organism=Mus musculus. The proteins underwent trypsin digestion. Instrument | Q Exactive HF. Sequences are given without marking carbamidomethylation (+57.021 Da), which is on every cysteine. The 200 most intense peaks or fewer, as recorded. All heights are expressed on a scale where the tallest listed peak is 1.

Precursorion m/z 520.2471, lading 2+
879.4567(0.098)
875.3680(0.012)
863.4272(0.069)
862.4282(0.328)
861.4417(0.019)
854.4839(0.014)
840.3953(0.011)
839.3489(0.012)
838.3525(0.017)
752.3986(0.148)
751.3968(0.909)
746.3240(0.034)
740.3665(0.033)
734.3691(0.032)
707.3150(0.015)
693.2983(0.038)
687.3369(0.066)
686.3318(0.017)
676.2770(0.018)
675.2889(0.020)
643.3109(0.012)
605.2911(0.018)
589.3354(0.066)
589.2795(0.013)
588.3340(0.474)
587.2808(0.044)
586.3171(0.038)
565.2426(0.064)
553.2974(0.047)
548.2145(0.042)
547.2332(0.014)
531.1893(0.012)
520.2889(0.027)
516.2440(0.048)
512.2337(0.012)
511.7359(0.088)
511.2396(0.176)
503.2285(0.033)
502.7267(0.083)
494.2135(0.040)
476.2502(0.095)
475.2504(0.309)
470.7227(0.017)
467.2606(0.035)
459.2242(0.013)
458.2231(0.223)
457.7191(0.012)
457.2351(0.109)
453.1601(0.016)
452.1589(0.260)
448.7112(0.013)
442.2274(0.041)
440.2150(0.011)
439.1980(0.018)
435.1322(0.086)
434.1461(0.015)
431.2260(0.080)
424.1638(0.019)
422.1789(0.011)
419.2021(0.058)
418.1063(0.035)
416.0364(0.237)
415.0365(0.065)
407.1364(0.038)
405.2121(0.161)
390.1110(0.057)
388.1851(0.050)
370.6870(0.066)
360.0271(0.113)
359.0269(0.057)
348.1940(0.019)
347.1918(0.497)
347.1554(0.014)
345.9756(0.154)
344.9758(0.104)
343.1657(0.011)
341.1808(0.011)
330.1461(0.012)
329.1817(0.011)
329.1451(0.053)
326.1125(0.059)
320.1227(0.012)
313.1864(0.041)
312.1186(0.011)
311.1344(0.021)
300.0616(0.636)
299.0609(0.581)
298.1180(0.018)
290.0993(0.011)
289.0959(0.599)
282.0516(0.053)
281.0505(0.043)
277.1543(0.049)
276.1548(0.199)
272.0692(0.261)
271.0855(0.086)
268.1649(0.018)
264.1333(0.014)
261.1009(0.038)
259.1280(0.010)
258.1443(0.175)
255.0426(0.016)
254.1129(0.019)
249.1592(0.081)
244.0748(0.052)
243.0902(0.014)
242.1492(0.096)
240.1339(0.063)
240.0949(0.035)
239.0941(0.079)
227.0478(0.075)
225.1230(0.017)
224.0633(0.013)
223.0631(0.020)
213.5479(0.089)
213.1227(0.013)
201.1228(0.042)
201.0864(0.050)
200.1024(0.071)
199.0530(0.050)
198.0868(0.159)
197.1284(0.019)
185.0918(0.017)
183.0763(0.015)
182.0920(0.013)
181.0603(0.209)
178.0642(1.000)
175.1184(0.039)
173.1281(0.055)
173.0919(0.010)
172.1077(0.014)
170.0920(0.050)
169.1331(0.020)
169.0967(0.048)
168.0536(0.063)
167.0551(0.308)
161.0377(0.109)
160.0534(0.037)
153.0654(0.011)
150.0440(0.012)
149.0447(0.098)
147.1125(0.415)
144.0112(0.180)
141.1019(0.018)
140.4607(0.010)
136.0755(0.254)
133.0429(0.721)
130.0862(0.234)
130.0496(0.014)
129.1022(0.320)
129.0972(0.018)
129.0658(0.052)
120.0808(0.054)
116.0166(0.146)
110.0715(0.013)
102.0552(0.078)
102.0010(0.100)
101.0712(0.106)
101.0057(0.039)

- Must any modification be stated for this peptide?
  No modification to report.

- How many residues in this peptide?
  Number of residues: 8.

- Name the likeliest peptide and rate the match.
  CQYLQAEK
Assignment confidence: 0.99

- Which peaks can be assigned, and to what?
  * 101.0712 = immonium Q
* 102.0552 = immonium E
* 129.1022 = y1-H2O+
* 130.0862 = y1-NH3+
* 133.0429 = a1+
* 136.0755 = immonium Y
* 147.1125 = y1+
* 172.1077 = int QA-CO
* 173.0919 = int AE-CO
* 183.0763 = int AE-H2O
* 200.1024 = int QA
* 201.0864 = int AE
* 242.1492 = int LQ
* 249.1592 = int YL-CO
* 258.1443 = y2-H2O+
* 259.1280 = y2-NH3+
* 261.1009 = a2+
* 271.0855 = b2-H2O+
* 272.0692 = b2-NH3+
* 276.1548 = y2+
* 277.1543 = int YL
* 289.0959 = b2+
* 290.0993 = b2+ 13C
* 311.1344 = int QAE-H2O
* 313.1864 = int LQA
* 329.1451 = int QAE
* 329.1817 = y3-H2O+
* 330.1461 = int QAE 13C
* 347.1918 = y3+
* 348.1940 = y3+ 13C
* 405.2121 = int QYL
* 424.1638 = a3+
* 431.2260 = y7-H2O++
* 434.1461 = b3-H2O+
* 435.1322 = b3-NH3+
* 442.2274 = int LQAE
* 452.1589 = b3+
* 453.1601 = b3+ 13C
* 457.2351 = y4-H2O+
* 458.2231 = y4-NH3+
* 459.2242 = y4-NH3+ 13C
* 475.2504 = y4+
* 476.2502 = int YLQA
* 511.2396 = p-H2O++
* 547.2332 = b4-H2O+
* 548.2145 = b4-NH3+
* 565.2426 = b4+
* 588.3340 = y5+
* 589.3354 = y5+ 13C
* 675.2889 = b5-H2O+
* 676.2770 = b5-NH3+
* 693.2983 = b5+
* 734.3691 = y6-NH3+
* 746.3240 = b6-H2O+
* 751.3968 = y6+
* 752.3986 = y6+ 13C
* 861.4417 = y7-H2O+
* 862.4282 = y7-NH3+
* 863.4272 = y7-NH3+ 13C
* 875.3680 = b7-H2O+
* 879.4567 = y7+

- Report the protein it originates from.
  Myosin-9 (Myh9, Q8VDD5), residues 931 to 938.